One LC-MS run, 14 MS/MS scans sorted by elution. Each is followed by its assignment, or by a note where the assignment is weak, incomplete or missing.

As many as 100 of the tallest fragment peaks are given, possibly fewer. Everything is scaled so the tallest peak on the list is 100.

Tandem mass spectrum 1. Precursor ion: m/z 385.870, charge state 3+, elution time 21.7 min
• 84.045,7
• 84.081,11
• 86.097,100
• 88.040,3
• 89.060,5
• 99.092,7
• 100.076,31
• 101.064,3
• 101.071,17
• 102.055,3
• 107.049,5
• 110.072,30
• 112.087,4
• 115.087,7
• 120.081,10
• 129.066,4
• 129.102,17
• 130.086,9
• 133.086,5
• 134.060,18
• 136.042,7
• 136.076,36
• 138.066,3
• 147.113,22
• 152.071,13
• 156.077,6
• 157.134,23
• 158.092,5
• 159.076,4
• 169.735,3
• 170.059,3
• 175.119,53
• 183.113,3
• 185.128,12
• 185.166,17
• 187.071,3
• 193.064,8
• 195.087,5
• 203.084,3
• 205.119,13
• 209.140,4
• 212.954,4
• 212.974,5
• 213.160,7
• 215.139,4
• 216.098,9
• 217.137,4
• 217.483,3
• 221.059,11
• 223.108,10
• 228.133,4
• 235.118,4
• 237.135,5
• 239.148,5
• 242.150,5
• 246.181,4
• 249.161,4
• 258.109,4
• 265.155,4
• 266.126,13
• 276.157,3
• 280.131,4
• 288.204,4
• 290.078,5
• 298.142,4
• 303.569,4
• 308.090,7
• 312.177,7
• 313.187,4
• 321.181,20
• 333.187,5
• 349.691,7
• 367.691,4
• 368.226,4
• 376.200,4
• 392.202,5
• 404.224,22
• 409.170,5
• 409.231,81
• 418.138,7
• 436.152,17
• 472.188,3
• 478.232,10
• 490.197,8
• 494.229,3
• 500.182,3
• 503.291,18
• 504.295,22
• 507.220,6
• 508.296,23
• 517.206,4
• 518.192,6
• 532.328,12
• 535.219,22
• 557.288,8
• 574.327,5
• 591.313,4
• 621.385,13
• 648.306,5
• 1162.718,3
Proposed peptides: {"M[Dioxidation]GSQVIVPHR": "90%"}
Modifications: dioxidation on M1
Calculated mass: 1154.5866 Da
Protein match: NADH dehydrogenase [ubiquinone] 1 alpha subcomplex subunit 9, mitochondrial (NDUFA9, P34943)
Fragment matches: 84.045 -> imm(Q-NH3), 86.097 -> imm(L/I), 101.071 -> imm(Q), 110.072 -> imm(H), 112.087 -> imm(R-NH3), 136.042 -> a1, 158.092 -> y1-NH3, 175.119 -> y1, 185.166 -> int VI-CO, 193.064 -> a2, 205.119 -> y3²⁺, 213.160 -> int VI, 216.098 -> int SQ, 221.059 -> b2, 228.133 -> int QV, 235.118 -> int PH, 290.078 -> b3-H2O, 308.090 -> b3, 312.177 -> y2, 392.202 -> y3-NH3, 409.231 -> y3, 418.138 -> b4-H2O, 436.152 -> b4, 507.220 -> a5, 508.296 -> y4, 517.206 -> b5-H2O, 518.192 -> b5-NH3, 535.219 -> b5, 621.385 -> y5, 648.306 -> b6

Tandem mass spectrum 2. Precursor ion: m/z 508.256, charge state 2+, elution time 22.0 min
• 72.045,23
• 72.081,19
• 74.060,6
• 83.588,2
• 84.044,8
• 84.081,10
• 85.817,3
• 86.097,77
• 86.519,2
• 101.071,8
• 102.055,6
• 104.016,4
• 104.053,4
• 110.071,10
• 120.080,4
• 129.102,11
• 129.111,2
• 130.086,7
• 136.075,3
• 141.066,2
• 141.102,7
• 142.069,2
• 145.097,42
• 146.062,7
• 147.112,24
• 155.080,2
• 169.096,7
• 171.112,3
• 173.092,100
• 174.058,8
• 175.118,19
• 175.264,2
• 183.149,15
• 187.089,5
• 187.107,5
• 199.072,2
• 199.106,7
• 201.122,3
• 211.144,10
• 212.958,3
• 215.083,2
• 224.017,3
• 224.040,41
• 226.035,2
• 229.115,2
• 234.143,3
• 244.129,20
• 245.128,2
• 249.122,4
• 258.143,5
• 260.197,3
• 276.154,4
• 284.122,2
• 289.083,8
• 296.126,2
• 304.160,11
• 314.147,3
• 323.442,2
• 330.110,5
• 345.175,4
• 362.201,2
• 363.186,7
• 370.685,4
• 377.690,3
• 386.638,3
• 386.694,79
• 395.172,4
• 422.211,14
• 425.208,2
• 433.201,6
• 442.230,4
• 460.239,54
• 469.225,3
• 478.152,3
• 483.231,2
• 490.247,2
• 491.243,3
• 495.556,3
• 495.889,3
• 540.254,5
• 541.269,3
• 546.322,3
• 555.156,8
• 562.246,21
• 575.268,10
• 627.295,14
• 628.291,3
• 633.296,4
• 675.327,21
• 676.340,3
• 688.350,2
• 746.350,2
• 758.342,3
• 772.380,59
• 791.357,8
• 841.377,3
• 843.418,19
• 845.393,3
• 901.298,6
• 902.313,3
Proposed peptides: {"TAAPLEEER": "99%"}
Modifications: none
Calculated mass: 1014.4982 Da
Protein match: Biliverdin reductase A (BLVRA, A0AAA9T1Q1)
Fragment matches: 74.060 -> a1, 84.044 -> imm(E-H2O), 86.097 -> imm(L/I), 102.055 -> imm(E), 141.102 -> int AP-CO, 145.097 -> a2, 155.080 -> b2-H2O, 169.096 -> int AP, 173.092 -> b2, 175.118 -> y1, 183.149 -> int PL-CO, 211.144 -> int PL, 244.129 -> b3, 304.160 -> y2, 377.690 -> y6-H2O²⁺, 386.694 -> y6²⁺, 422.211 -> y7²⁺, 433.201 -> y3, 469.225 -> int PLEE, 562.246 -> y4, 675.327 -> y5, 772.380 -> y6, 843.418 -> y7

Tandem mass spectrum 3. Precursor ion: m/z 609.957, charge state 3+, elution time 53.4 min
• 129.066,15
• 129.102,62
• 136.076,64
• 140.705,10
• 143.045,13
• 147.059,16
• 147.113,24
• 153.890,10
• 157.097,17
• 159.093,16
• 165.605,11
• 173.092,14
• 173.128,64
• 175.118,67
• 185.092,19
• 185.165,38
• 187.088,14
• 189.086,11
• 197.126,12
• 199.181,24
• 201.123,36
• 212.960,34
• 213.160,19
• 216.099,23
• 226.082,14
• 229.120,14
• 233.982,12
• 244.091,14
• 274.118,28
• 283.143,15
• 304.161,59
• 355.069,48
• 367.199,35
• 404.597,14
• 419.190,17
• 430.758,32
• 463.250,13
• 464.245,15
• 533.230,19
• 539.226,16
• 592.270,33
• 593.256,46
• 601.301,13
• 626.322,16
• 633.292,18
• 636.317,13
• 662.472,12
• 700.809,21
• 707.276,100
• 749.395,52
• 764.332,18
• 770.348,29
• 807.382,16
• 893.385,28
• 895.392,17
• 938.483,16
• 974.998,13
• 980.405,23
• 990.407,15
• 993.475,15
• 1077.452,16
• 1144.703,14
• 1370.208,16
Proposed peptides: {"KFWSSLPSSVC[Propionamide]NDER with an M+2 precursor": "99%"}
Modifications: propionamide on C11
Calculated mass: 1824.8465 Da
Protein match: Glypican 4 (GPC4, F1MCX1)
Fragment matches: 159.093 -> imm(W), 175.118 -> y1, 304.161 -> y2, 419.190 -> y3, 533.230 -> y4, 539.226 -> y9²⁺, 636.317 -> b5, 707.276 -> y5, 749.395 -> b6, 893.385 -> y7, 980.405 -> y8, 1077.452 -> y9

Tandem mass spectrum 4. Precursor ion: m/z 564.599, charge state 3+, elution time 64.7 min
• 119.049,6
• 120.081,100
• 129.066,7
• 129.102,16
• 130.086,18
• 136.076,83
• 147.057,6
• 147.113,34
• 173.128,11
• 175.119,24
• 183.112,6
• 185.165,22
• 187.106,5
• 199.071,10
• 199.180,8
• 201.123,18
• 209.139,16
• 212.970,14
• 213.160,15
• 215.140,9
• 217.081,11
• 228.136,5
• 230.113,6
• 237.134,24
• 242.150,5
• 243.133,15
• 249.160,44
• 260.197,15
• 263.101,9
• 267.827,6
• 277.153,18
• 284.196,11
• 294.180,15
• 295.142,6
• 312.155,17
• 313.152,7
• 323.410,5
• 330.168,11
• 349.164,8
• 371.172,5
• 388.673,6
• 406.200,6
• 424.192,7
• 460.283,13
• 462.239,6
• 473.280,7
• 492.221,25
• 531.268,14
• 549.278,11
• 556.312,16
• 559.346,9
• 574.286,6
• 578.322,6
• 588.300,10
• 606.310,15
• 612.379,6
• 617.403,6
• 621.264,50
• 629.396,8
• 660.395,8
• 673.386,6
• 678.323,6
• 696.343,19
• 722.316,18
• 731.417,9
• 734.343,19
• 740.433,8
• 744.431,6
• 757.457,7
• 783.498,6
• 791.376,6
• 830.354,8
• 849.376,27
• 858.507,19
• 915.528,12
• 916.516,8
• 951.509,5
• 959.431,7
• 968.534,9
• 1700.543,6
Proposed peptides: {"HVPGASFFDIEE[Methyl]C[Propionamide]R": "90%"}
Modifications: methylation on E12 and propionamide on C13
Calculated mass: 1690.7773 Da
Protein match: Thiosulfate sulfurtransferase (TST, P00586)
Fragment matches: 120.081 -> imm(F), 175.119 -> y1, 209.139 -> a2, 237.134 -> b2, 313.152 -> int PGAS, 349.164 -> y2, 462.239 -> b5, 492.221 -> y3, 531.268 -> b6-H2O, 549.278 -> b6, 621.264 -> y4, 696.343 -> b7, 734.343 -> y5, 849.376 -> y6

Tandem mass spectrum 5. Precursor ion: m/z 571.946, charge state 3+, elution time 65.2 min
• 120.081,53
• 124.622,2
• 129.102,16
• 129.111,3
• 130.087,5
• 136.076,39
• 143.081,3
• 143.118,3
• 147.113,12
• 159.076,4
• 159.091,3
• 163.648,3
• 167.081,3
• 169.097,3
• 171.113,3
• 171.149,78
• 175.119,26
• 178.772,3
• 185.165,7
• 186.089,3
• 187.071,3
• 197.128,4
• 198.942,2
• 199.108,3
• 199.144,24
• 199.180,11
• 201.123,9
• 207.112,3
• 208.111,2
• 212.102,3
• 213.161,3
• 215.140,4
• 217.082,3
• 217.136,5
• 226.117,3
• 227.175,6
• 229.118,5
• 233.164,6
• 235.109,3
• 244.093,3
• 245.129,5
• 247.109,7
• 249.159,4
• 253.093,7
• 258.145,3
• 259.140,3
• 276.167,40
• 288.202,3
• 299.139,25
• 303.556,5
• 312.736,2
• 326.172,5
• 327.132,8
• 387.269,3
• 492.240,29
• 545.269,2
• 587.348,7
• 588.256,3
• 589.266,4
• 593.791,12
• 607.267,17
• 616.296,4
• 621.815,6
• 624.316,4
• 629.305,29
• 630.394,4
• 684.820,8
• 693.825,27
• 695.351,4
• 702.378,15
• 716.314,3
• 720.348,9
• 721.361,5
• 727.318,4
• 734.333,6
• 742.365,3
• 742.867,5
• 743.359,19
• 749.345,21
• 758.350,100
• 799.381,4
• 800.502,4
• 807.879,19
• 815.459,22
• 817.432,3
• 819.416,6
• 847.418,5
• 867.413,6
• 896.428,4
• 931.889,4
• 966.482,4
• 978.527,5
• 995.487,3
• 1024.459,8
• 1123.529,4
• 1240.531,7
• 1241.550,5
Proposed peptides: unknown

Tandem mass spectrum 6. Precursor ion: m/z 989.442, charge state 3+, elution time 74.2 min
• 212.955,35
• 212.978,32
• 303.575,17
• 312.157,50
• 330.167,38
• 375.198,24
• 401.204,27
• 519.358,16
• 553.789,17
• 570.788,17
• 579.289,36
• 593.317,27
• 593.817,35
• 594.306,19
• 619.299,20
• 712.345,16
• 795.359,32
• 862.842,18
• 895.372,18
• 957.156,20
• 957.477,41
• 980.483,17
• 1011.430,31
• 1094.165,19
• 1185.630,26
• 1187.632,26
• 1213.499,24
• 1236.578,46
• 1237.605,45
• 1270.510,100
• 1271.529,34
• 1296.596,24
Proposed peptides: {"ESLAPGPDAAAADELSSLGSDSETN[Deamidated]GFAER with an M+1 precursor": "80%"}
Fragment matches: 312.157 -> b3-H2O, 330.167 -> b3, 375.198 -> y3, 401.204 -> b4, 579.289 -> y5, 795.359 -> y7, 980.483 -> b11, 1011.430 -> y9, 1213.499 -> y11, 1270.510 -> y12

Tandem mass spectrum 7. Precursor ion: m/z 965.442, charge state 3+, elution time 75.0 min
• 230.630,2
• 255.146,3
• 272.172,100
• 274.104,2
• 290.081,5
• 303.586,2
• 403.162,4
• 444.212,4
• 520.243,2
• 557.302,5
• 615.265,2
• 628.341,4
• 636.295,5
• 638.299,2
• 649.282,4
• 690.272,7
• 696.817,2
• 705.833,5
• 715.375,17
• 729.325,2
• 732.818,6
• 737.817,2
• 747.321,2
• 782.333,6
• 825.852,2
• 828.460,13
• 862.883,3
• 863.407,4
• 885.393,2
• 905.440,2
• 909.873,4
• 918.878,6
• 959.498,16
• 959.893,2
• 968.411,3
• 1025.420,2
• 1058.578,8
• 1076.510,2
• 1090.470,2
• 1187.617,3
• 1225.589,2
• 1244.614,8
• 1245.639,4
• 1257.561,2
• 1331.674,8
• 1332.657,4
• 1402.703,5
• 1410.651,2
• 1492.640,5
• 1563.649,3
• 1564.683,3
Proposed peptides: {"C[Propionamide]DLSYLHTSHC[Trioxidation]LASGEVMISALGDPR": "80%"}
Fragment matches: 255.146 -> y2-NH3, 272.172 -> y2, 274.104 -> int SGE, 290.081 -> b2, 403.162 -> b3, 444.212 -> y4, 557.302 -> y5, 628.341 -> y6, 690.272 -> b11²⁺, 715.375 -> y7, 737.817 -> b12-H2O²⁺, 782.333 -> b13²⁺, 825.852 -> b14²⁺, 828.460 -> y8, 885.393 -> b7-H2O, 909.873 -> b16-H2O²⁺, 918.878 -> b16²⁺, 959.498 -> y9, 968.411 -> b17²⁺, 1058.578 -> y10, 1090.470 -> b19²⁺, 1187.617 -> y11, 1244.614 -> y12, 1331.674 -> y13, 1402.703 -> y14, 1492.640 -> b12, 1563.649 -> b13

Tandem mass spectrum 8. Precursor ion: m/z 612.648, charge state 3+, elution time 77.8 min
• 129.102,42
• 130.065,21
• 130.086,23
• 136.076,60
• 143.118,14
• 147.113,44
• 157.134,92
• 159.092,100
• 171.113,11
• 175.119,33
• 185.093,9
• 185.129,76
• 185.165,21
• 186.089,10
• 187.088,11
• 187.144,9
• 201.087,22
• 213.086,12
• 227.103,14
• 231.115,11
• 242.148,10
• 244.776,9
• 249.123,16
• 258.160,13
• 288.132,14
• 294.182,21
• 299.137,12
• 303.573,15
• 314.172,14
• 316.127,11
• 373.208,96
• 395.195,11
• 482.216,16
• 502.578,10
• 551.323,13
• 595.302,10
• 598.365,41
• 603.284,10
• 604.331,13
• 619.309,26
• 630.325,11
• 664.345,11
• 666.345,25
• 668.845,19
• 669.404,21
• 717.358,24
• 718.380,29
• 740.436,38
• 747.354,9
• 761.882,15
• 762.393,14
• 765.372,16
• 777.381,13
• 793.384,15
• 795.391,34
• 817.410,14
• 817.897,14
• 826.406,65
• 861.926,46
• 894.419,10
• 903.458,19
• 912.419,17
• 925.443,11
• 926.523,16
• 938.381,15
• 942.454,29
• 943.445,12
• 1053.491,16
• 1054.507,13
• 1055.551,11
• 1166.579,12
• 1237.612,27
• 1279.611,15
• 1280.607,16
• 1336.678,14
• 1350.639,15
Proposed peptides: no reliable match

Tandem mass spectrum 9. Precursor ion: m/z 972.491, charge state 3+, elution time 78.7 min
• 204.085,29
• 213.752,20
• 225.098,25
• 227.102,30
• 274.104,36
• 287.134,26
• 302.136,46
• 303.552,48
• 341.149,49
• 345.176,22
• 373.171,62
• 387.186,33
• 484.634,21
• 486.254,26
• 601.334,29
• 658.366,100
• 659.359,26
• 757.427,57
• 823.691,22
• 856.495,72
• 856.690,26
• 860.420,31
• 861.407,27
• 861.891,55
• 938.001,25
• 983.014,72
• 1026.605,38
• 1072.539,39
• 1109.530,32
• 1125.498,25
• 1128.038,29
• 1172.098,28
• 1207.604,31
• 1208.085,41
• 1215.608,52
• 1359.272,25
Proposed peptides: none found

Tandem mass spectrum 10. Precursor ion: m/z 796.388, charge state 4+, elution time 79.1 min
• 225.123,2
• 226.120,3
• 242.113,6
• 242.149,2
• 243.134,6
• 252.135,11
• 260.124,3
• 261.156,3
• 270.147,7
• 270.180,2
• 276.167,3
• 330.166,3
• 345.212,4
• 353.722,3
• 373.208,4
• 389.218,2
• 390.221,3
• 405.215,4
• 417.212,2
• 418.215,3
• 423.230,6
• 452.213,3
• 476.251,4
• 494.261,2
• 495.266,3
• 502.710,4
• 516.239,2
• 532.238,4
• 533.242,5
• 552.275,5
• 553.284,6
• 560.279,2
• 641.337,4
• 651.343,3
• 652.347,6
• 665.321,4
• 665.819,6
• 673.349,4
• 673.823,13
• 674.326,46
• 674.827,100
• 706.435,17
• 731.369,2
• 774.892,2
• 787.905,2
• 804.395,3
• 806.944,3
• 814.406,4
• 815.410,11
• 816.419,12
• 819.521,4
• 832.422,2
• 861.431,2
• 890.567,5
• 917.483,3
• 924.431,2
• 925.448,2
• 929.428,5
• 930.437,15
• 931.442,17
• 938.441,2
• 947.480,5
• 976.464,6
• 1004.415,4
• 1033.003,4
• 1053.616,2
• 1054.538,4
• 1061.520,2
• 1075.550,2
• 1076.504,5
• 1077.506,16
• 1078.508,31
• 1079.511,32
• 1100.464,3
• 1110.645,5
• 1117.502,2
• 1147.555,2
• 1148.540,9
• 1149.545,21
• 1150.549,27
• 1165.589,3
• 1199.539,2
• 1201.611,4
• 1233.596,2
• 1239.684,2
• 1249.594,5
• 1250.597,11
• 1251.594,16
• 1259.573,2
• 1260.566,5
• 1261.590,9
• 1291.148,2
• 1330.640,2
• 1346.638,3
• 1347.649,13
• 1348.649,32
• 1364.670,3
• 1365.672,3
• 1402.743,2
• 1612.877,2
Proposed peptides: {"FC[Propionamide]GSSPPQELLSSDNALYFHLYSEHLR with an M+1 precursor": "90%"}
Modifications: propionamide on C2
Calculated mass: 3180.4975 Da
Protein match: Cubilin (CUBN, F1MKV7)
Fragment matches: 641.337 -> y5, 673.823 -> y10-H2O²⁺, 674.326 -> y10-NH3²⁺, 674.827 -> y10-NH3²⁺ iso1, 774.892 -> y12²⁺, 804.395 -> y6, 917.483 -> y7, 924.431 -> y15-NH3²⁺, 976.464 -> y16²⁺, 1004.415 -> b9, 1033.003 -> y17²⁺, 1054.538 -> y8, 1100.464 -> b10-NH3, 1117.502 -> b10, 1201.611 -> y9, 1346.638 -> y10-H2O, 1347.649 -> y10-NH3, 1348.649 -> y10-NH3 iso1, 1364.670 -> y10, 1365.672 -> y10 iso1

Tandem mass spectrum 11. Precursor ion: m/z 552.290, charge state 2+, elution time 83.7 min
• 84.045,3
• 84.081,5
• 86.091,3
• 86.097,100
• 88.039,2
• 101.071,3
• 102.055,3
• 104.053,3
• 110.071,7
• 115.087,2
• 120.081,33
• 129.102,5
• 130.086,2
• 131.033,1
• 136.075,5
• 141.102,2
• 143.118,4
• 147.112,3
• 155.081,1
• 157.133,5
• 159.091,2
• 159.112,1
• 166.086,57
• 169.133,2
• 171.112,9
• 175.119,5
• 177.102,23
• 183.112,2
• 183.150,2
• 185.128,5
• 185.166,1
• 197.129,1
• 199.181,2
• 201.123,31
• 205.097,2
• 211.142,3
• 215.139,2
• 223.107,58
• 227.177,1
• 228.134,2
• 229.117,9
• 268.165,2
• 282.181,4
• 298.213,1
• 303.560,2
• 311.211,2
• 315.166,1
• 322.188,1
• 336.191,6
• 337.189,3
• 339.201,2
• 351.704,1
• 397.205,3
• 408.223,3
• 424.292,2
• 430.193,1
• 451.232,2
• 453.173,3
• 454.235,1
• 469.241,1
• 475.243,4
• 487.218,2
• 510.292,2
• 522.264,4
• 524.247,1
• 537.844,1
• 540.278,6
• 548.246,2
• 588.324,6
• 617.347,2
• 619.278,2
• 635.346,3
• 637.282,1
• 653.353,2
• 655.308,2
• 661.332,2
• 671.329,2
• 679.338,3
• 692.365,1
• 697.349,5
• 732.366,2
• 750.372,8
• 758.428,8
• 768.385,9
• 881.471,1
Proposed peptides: {"DLGGSGPLAIGF": "99%"}
Modifications: none
Calculated mass: 1102.5659 Da
Fragment matches: 86.097 -> imm(L/I), 88.039 -> a1, 120.081 -> imm(F), 143.118 -> int LG-CO, 155.081 -> int GP, 157.133 -> int LA-CO, 166.086 -> y1, 171.112 -> int LG, 183.150 -> int PL-CO, 185.128 -> int LA, 201.123 -> a2, 205.097 -> y2-H2O, 211.142 -> int PL, 223.107 -> y2, 228.134 -> int LGG, 229.117 -> b2, 268.165 -> int GPL, 282.181 -> int PLA, 298.213 -> int LAI, 315.166 -> int LGGS, 336.191 -> y3, 339.201 -> int GPLA, 430.193 -> b5, 487.218 -> b6, 679.338 -> b8-H2O, 697.349 -> b8, 750.372 -> b9-H2O, 768.385 -> b9, 881.471 -> b10

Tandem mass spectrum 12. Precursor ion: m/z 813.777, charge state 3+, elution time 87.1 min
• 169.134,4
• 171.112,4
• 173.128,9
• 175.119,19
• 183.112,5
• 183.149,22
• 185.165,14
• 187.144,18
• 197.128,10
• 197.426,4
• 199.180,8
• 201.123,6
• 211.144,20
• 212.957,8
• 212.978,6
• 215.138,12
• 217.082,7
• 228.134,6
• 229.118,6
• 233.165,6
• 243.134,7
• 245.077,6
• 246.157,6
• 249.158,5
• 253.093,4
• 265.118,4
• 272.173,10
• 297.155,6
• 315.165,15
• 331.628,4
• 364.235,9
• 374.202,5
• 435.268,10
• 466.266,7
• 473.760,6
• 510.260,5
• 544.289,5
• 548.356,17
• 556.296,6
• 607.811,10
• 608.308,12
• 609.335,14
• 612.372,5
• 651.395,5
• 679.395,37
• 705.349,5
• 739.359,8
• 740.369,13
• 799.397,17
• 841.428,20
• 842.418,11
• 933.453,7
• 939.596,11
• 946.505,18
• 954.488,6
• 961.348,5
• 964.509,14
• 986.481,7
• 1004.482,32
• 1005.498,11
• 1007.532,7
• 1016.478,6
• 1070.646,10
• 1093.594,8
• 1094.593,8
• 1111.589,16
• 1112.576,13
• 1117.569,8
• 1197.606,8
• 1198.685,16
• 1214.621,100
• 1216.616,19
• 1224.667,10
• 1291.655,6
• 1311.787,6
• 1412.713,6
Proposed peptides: {"LLHAIMPSTFIPLYTMVTFSR with an M+1 precursor": "99%"}
Modifications: none
Calculated mass: 2437.2902 Da
Protein match: Kynurenine 3-monooxygenase (KMO, A0A3Q1M294)
Fragment matches: 173.128 -> int VT-CO, 175.119 -> y1, 183.112 -> int VT-H2O, 183.149 -> int IP-CO, 199.180 -> a2, 201.123 -> int VT, 211.144 -> int IP, 265.118 -> int YT, 364.235 -> b3, 435.268 -> b4, 473.760 -> b9-H2O²⁺, 510.260 -> y4, 548.356 -> b5, 556.296 -> b10²⁺, 607.811 -> y10²⁺, 608.308 -> y10²⁺ iso1, 609.335 -> y5, 651.395 -> a6, 679.395 -> b6, 740.369 -> y6, 841.428 -> y7, 946.505 -> b9-H2O, 986.481 -> y8-H2O, 1004.482 -> y8, 1093.594 -> b10-H2O, 1094.593 -> b10-H2O iso1, 1111.589 -> b10, 1117.569 -> y9, 1197.606 -> y10-NH3, 1214.621 -> y10, 1224.667 -> b11

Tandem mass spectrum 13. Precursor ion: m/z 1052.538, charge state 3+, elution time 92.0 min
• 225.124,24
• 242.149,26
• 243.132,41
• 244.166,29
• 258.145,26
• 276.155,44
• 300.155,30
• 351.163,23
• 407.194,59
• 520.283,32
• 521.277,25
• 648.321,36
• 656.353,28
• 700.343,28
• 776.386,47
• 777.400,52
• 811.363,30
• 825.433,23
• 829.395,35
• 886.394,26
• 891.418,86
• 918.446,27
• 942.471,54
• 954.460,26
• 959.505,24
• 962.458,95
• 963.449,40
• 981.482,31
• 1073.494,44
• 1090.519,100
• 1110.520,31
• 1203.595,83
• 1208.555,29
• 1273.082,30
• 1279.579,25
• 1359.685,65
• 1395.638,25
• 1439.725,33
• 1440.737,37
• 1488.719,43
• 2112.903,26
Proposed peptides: {"ELGSVDDILGPLTEILEGVLQADQQLMEK with an M+2 precursor": "90%"}
Modifications: none
Calculated mass: 3152.6163 Da
Protein match: Nucleoporin NUP188 (NUP188, A0AAA9RVU1)
Fragment matches: 225.124 -> b2-H2O, 242.149 -> int LQ, 243.132 -> b2, 258.145 -> y2-H2O, 276.155 -> y2, 300.155 -> b3, 407.194 -> y3, 520.283 -> y4, 776.386 -> y6, 829.395 -> b8, 891.418 -> y7, 942.471 -> b9, 962.458 -> y8, 981.482 -> b10-H2O, 1073.494 -> y9-NH3, 1090.519 -> y9, 1203.595 -> y10, 1359.685 -> y12, 1439.725 -> b14, 1440.737 -> b14 iso1, 1488.719 -> y13

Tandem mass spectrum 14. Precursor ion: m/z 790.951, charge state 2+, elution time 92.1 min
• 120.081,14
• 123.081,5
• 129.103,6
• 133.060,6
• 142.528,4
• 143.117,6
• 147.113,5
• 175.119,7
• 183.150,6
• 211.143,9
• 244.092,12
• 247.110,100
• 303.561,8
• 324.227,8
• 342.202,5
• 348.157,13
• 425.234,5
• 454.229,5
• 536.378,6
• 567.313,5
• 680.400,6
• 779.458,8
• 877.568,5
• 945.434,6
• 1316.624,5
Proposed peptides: {"DQPIILVLLDITPM": "99%"}
Modifications: none
Calculated mass: 1579.8895 Da
Protein match: Malate dehydrogenase, cytoplasmic (MDH1, Q3T145)
Fragment matches: 183.150 -> int PI-CO, 211.143 -> int PI, 244.092 -> b2, 247.110 -> y2, 324.227 -> int PII, 342.202 -> int LLD, 348.157 -> y3, 454.229 -> b4, 536.378 -> int PIILV, 567.313 -> b5, 680.400 -> b6, 779.458 -> b7

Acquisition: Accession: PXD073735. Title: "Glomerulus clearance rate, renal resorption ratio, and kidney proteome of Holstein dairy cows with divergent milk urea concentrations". In terms of species, the sample is from Bos taurus. Recorded for this sample: strain: German Holstein; material: kidney cortex and medulla; medium: total mixed ration, 15% crude protein. Protease: trypsin. Instrument: Q Exactive HF.